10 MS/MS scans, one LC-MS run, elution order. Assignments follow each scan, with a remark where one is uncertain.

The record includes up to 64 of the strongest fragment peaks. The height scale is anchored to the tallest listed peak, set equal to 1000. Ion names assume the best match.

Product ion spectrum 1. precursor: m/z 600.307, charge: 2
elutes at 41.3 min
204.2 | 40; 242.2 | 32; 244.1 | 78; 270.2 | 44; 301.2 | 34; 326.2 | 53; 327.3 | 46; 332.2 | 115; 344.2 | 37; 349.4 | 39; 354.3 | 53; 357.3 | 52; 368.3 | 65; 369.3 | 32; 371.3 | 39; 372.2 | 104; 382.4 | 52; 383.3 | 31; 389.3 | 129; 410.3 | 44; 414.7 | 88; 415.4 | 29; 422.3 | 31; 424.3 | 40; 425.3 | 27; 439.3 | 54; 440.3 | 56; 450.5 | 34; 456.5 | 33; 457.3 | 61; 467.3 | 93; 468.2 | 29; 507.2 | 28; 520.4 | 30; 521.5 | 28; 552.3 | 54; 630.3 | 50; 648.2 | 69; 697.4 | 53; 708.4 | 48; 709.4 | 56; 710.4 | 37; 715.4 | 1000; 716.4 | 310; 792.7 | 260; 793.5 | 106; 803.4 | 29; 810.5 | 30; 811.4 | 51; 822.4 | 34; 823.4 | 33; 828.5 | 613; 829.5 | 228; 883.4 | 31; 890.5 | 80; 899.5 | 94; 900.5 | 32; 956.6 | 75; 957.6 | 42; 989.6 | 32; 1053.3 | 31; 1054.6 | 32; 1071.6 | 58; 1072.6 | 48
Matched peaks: 715.4 -> y5; 828.5 -> y6; 716.4 -> y5 isotope; 829.5 -> y6 isotope; 389.3 -> y3; 372.2 -> b5 or y3-NH3; 899.5 -> y7; 467.3 -> b6-H2O; 414.7 -> y6++; 244.1 -> b3; 956.6 -> y8; 457.3 -> a6; 1071.6 -> y9; 552.3 -> y4; 697.4 -> y5-H2O; 630.3 -> b7-H2O; 1072.6 -> y9 isotope; 957.6 -> y8 isotope; 204.2 -> y2; 371.3 -> y3-H2O; 344.2 -> a5; 301.2 -> b4; 1054.6 -> y9-NH3; 900.5 -> y7 isotope; 810.5 -> y6-H2O; 468.2 -> b6-H2O isotope
Best candidate: GADGALYYK(+57.02)GK (likely, 70%); alternatively something unlisted (long shot, 30%)

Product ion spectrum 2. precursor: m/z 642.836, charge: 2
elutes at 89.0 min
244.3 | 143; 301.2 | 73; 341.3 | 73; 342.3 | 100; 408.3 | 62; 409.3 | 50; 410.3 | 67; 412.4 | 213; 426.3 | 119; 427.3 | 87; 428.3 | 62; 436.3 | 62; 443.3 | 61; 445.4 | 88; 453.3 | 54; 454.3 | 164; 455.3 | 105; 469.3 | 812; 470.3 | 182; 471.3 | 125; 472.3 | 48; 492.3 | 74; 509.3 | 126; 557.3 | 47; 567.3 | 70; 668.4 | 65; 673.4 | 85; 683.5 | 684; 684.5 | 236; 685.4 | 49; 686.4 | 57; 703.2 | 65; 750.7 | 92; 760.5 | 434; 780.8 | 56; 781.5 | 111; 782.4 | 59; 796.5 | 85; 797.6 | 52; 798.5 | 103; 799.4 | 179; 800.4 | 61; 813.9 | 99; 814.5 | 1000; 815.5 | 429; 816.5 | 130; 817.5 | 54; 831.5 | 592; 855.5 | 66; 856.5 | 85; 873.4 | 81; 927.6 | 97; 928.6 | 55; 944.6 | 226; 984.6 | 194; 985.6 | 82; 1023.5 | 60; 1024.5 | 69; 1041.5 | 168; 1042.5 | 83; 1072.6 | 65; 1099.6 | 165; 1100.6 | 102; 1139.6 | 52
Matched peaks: 814.5 -> y8; 469.3 -> y5; 683.5 -> y7; 815.5 -> y8 isotope; 684.5 -> y7 isotope; 412.4 -> y4; 984.6 -> y10; 470.3 -> y5 isotope; 799.4 -> b8-NH3; 1041.5 -> b11; 1099.6 -> y11; 454.3 -> b5-NH3; 244.3 -> y2; 816.5 -> b8; 471.3 -> b5; 798.5 -> b8-H2O; 1100.6 -> y11 isotope; 342.3 -> y7++; 927.6 -> y9; 856.5 -> b9-NH3; 796.5 -> y8-H2O; 1042.5 -> b11 isotope; 985.6 -> y10 isotope; 873.4 -> b9; 301.2 -> b3; 341.3 -> b4-NH3; 1024.5 -> b11-NH3; 855.5 -> b9-H2O; 800.4 -> b8-NH3 isotope; 443.3 -> a5; 1023.5 -> b11-H2O; 686.4 -> b7-NH3; 928.6 -> y9 isotope; 817.5 -> b8 isotope; 453.3 -> b5-H2O; 797.6 -> y8-H2O isotope; 472.3 -> b5 isotope
Best candidate: ANN(+0.98)GLMTLGPAPK (very likely, 95%)

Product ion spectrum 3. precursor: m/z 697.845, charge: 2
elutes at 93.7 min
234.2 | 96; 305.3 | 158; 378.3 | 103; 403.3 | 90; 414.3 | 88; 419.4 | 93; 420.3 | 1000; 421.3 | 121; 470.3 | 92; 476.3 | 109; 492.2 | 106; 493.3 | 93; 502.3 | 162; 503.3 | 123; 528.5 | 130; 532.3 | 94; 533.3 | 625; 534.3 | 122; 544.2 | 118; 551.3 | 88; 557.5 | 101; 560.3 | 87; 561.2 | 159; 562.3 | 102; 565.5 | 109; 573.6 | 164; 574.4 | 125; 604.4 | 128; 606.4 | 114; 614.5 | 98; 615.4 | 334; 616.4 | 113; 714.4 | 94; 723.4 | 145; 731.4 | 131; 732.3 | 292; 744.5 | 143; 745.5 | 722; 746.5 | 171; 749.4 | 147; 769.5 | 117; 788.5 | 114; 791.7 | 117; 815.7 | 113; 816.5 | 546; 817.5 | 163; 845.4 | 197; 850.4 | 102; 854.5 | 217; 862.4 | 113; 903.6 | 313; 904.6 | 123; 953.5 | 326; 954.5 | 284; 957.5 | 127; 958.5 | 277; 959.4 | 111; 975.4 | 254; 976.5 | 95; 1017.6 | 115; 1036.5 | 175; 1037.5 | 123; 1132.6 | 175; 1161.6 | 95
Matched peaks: 420.3 -> y4; 745.5 -> y7; 533.3 -> y5; 816.5 -> y8; 615.4 -> y12-H2O++; 903.6 -> y9; 732.3 -> b7-NH3; 958.5 -> b9-NH3; 845.4 -> b8-NH3; 1132.6 -> y11; 746.5 -> y7 isotope; 817.5 -> y8 isotope; 561.2 -> b5-H2O; 305.3 -> y3; 749.4 -> b7; 731.4 -> b7-H2O; 957.5 -> b9-H2O; 904.6 -> y9 isotope; 534.3 -> y5 isotope; 421.3 -> y4 isotope; 1017.6 -> y10; 862.4 -> b8; 959.4 -> b9-NH3 isotope; 492.2 -> b4; 378.3 -> b3; 234.2 -> y2; 1161.6 -> b11; 403.3 -> y4-NH3; 551.3 -> a5
Best candidate: FDDNSAVLIN(+0.98)ASK (very likely, 95%)

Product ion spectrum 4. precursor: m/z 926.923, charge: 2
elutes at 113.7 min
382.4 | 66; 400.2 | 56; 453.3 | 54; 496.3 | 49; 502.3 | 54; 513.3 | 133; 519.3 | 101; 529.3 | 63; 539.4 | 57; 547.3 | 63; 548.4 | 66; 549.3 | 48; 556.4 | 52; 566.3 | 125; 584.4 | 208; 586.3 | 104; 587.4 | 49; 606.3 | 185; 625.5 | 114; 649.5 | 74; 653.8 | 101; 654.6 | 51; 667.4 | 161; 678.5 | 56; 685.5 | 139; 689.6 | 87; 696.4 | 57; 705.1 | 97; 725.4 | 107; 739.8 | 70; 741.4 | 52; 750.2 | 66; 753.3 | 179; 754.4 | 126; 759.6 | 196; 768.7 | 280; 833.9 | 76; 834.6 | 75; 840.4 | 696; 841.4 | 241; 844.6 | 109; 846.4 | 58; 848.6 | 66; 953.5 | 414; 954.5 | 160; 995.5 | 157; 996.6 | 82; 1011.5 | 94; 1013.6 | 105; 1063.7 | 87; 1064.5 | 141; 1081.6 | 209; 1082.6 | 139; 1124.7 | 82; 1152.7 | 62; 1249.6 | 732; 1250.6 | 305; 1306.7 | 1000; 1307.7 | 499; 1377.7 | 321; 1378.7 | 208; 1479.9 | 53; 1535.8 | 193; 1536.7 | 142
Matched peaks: 1306.7 -> y12; 1249.6 -> y11; 840.4 -> y7; 1307.7 -> y12 isotope; 953.5 -> y8; 1377.7 -> y13; 1250.6 -> y11 isotope; 768.7 -> y15++; 841.4 -> y7 isotope; 1081.6 -> y9; 1378.7 -> y13 isotope; 759.6 -> y15-H2O++; 1535.8 -> y15; 606.3 -> y5; 753.3 -> y6; 954.5 -> y8 isotope; 995.5 -> b10-H2O; 1536.7 -> y15 isotope; 1064.5 -> y9-NH3; 1082.6 -> y9 isotope; 625.5 -> y11++; 1013.6 -> b10; 586.3 -> b6-H2O; 519.3 -> y4; 653.8 -> y12++; 689.6 -> y13++; 996.6 -> b10-H2O isotope; 833.9 -> y16++; 547.3 -> b5; 529.3 -> b5-H2O; 1152.7 -> y10; 502.3 -> y4-NH3; 587.4 -> b6-H2O isotope
Best candidate: WMGTAGPAQISFSN(+0.98)C(+57.02)PK (near certain, 98%)

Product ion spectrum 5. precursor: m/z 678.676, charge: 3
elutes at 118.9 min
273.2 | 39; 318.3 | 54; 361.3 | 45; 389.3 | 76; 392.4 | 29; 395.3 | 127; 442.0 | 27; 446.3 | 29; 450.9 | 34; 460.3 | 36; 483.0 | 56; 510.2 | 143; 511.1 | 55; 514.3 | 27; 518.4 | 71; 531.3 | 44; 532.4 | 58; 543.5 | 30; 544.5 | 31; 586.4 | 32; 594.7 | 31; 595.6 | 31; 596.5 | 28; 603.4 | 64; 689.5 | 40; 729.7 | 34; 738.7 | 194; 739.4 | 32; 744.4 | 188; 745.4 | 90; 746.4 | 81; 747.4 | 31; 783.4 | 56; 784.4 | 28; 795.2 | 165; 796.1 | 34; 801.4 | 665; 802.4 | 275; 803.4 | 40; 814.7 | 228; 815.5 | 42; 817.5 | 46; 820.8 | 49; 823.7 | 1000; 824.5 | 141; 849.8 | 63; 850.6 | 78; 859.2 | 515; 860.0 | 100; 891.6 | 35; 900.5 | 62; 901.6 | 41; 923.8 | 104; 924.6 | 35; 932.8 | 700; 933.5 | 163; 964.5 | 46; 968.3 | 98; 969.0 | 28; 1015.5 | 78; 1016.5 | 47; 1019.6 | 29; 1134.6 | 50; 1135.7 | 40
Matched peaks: 823.7 -> y14++; 932.8 -> y16++; 801.4 -> y7; 859.2 -> y15++; 802.4 -> y7 isotope; 814.7 -> y14-H2O++; 738.7 -> y12++; 744.4 -> y6; 795.2 -> y13++; 510.2 -> y4 or b9++; 395.3 -> y3; 923.8 -> y16-H2O++; 968.3 -> y17++; 745.4 -> y6 isotope; 1015.5 -> y9; 389.3 -> b4; 900.5 -> y8; 783.4 -> y7-H2O; 318.3 -> b3; 1134.6 -> b10; 1016.5 -> y9 isotope; 901.6 -> y8 isotope; 689.5 -> b13++; 1135.7 -> b10 isotope; 891.6 -> b8; 1019.6 -> b9; 446.3 -> b5
Best candidate: VAFAGLK(+57.02)FQDVGSFDYGR (likely, 70%); alternatively something unlisted (long shot, 30%)

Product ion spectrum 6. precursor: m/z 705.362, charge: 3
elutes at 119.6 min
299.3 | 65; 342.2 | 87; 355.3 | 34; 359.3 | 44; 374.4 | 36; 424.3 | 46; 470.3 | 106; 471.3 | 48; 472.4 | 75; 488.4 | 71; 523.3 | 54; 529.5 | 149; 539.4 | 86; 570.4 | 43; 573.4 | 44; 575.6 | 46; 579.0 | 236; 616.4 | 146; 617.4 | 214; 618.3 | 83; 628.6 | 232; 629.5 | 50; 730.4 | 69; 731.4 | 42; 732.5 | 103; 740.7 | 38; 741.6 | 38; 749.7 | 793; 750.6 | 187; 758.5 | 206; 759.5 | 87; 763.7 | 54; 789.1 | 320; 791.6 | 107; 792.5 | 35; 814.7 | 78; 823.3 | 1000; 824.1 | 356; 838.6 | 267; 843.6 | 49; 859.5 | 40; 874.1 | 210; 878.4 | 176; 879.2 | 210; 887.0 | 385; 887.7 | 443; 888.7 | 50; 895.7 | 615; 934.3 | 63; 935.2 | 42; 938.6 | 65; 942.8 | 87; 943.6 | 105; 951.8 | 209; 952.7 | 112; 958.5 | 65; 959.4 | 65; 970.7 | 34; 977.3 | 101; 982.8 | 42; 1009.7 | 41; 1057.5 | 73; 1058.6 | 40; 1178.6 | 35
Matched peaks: 823.3 -> y14++; 749.7 -> y13++; 887.0 -> y15++; 579.0 -> y10++; 628.6 -> y11++; 617.4 -> b5; 951.8 -> y16++; 758.5 -> y7; 529.5 -> y9++ or b9++; 616.4 -> y5; 470.3 -> b4; 943.6 -> y8; 759.5 -> y7 isotope; 342.2 -> b3; 618.3 -> b5 isotope; 472.4 -> y8++; 488.4 -> y4; 730.4 -> b6; 958.5 -> b8; 731.4 -> b6 isotope; 859.5 -> b7; 374.4 -> y3; 970.7 -> b17++
Best candidate: DPEQFIEVVNK(+57.02)AAQNAQR (very likely, 90%)

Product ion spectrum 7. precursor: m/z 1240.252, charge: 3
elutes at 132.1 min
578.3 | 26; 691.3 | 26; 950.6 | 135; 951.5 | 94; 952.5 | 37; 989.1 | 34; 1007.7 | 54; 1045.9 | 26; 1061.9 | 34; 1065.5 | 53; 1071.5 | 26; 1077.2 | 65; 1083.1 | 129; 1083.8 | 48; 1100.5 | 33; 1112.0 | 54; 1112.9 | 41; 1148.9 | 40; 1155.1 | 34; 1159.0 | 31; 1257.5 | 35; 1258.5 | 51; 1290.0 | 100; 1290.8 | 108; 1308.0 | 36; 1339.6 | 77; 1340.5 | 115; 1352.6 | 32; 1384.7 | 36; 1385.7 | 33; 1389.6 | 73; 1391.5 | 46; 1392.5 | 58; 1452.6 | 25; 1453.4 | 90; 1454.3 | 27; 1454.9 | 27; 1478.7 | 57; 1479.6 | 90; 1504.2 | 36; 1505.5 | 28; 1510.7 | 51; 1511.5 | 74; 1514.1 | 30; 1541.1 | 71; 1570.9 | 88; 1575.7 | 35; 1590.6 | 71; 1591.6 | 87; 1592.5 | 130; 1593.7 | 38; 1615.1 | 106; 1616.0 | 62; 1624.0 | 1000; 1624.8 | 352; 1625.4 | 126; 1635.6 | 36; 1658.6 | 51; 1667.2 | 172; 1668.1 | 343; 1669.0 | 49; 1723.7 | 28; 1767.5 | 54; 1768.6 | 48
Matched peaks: 1624.0 -> y26++; 1667.2 -> y27++; 950.6 -> y7; 1083.1 -> y26+++; 1615.1 -> y26-H2O++ or y26-NH3++; 1290.0 -> y20++; 951.5 -> y7 isotope; 1453.4 -> y23++; 1570.9 -> b27++; 1591.6 -> y12; 1339.6 -> y21++; 1478.7 -> y11; 1767.5 -> y29++; 1065.5 -> y8; 1510.7 -> y24++; 1391.5 -> y10; 1384.7 -> b24++; 989.1 -> y15++; 1514.1 -> b26++; 578.3 -> y4; 691.3 -> y5
Best candidate: IASLSPEDQVVVM(+15.99)QN(+0.98)LRQTLSYYDQMLNEC(+57.02)R as its M+1 isotope (toss-up, 40%); alternatively IASLSPEDQVVVM(+15.99)Q(+0.98)NLRQTLSYYDQMLNEC(+57.02)R as its M+1 isotope (long shot, 35%); alternatively IASLSPEDQVVVM(+15.99)QNLRQ(+0.98)TLSYYDQMLNEC(+57.02)R as its M+1 isotope (long shot, 15%)

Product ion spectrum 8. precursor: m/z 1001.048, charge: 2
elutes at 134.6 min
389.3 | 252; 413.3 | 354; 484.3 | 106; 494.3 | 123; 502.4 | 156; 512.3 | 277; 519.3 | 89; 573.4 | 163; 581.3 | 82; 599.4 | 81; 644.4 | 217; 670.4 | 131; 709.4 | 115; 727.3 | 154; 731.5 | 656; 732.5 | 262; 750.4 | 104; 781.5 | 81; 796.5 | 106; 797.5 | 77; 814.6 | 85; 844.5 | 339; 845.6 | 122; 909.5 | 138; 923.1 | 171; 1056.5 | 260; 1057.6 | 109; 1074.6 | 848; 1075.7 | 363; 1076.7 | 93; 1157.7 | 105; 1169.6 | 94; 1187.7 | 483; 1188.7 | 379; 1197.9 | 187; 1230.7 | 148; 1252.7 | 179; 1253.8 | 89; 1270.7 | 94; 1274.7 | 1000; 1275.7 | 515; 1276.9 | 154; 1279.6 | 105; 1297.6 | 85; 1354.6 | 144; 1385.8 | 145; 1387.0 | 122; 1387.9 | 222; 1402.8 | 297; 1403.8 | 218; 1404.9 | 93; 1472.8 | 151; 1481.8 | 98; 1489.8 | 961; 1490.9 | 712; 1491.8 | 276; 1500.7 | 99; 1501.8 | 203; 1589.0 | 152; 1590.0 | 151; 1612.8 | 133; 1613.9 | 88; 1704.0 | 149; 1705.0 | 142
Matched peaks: 1274.7 -> y12; 1489.8 -> y14; 1074.6 -> y10; 1490.9 -> y14 isotope; 731.5 -> y7; 1275.7 -> y12 isotope; 1187.7 -> y11; 1188.7 -> y11 isotope; 1075.7 -> y10 isotope; 413.3 -> b4; 844.5 -> y8; 1402.8 -> y13; 512.3 -> b5; 732.5 -> y7 isotope; 1056.5 -> b10; 389.3 -> y3; 1403.8 -> y13 isotope; 644.4 -> y6; 1252.7 -> b12-H2O; 573.4 -> y5; 502.4 -> y4; 727.3 -> b7; 1589.0 -> y15; 1472.8 -> y14-NH3; 1590.0 -> y15 isotope; 1704.0 -> y16; 1385.8 -> y13-NH3; 1705.0 -> y16 isotope; 909.5 -> b9-H2O; 1612.8 -> b16; 494.3 -> b5-H2O; 1387.0 -> y13-NH3 isotope; 845.6 -> y8 isotope; 709.4 -> b7-H2O; 796.5 -> b8-H2O; 484.3 -> a5 or y4-H2O; 1157.7 -> b11; 1481.8 -> b15-H2O; 1270.7 -> b12; 1253.8 -> b12-H2O isotope; 1613.9 -> b16 isotope; 814.6 -> b8; 581.3 -> b6-H2O; 599.4 -> b6
Best candidate: PSIDVSQSLETLSAAIIEK (near certain, 99%)

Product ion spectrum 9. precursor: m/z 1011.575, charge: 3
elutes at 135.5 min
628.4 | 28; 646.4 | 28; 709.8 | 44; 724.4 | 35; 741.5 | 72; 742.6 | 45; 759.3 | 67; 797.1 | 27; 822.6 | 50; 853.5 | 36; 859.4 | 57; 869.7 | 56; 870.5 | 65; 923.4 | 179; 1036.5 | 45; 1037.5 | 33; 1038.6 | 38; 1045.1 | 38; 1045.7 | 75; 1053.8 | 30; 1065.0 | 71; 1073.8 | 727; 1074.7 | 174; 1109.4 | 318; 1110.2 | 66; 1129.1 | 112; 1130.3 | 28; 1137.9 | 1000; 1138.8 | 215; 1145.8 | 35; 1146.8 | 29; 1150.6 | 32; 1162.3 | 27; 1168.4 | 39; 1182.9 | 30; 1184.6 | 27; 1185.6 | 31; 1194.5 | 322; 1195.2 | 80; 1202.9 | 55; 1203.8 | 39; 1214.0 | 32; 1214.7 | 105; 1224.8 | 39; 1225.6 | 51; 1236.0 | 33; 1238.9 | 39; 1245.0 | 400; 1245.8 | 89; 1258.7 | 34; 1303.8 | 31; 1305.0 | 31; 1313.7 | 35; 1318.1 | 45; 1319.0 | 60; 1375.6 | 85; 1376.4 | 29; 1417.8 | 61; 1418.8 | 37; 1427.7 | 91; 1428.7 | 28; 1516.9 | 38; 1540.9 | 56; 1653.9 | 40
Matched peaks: 1137.9 -> y23++; 1073.8 -> y21++; 1245.0 -> y25++; 1194.5 -> y24++; 1109.4 -> y22++; 923.4 -> y18++; 1129.1 -> y23-H2O++ or y23-NH3++; 1245.8 -> b13; 1375.6 -> y27++; 741.5 -> b7-H2O; 869.7 -> b9-H2O; 1202.9 -> y11; 822.6 -> y7; 742.6 -> b7-H2O isotope; 1203.8 -> y11 isotope; 1145.8 -> y10; 1305.0 -> y12 isotope; 1303.8 -> y12; 1146.8 -> y10 isotope; 628.4 -> b6-H2O; 646.4 -> b6
Best candidate: GIINFTLGAGEN(+0.98)GATVVNTGPLLAIHQILK (toss-up, 60%); alternatively something unlisted (toss-up, 40%)

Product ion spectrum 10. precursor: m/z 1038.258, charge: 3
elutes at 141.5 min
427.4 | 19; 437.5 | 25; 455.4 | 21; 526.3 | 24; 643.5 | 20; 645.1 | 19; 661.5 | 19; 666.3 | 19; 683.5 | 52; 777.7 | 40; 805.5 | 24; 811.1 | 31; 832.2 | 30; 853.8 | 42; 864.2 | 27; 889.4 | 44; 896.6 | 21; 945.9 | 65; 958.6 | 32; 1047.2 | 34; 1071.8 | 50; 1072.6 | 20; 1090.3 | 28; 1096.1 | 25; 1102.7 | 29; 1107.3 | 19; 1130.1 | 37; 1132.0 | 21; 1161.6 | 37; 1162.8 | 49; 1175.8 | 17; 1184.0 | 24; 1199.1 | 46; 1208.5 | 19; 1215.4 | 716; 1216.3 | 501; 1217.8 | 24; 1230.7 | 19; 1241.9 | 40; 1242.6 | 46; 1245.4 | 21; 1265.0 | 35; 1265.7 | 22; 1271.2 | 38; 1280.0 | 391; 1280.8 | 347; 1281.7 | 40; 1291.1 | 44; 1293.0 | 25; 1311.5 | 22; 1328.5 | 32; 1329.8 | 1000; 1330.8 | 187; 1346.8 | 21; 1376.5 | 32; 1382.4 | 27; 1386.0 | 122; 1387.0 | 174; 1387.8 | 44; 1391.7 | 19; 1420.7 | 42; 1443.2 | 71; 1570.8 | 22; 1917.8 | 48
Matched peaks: 1329.8 -> y24++; 1215.4 -> y22++; 1280.0 -> y23++; 1386.0 -> y25++; 945.9 -> y17++; 683.5 -> b6; 1102.7 -> y20++
Best candidate: EVLIVEPEALELLAQ(+0.98)EALSDVSHLLRPK (very likely, 85%); alternatively something unlisted (long shot, 15%)

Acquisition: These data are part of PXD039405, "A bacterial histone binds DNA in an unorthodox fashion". Sample conditions: organism: Bdellovibrio bacteriovorus; material: cells; extract: sucrose gradient top fraction (soluble cytosolic proteins); method: LTQ Orbitrap Velos, CID, 120 min stepped gradient. Proteolytic enzyme: trypsin. Fragmentation technique: CID. Low-resolution MS/MS; allow 0.5 m/z on fragment masses.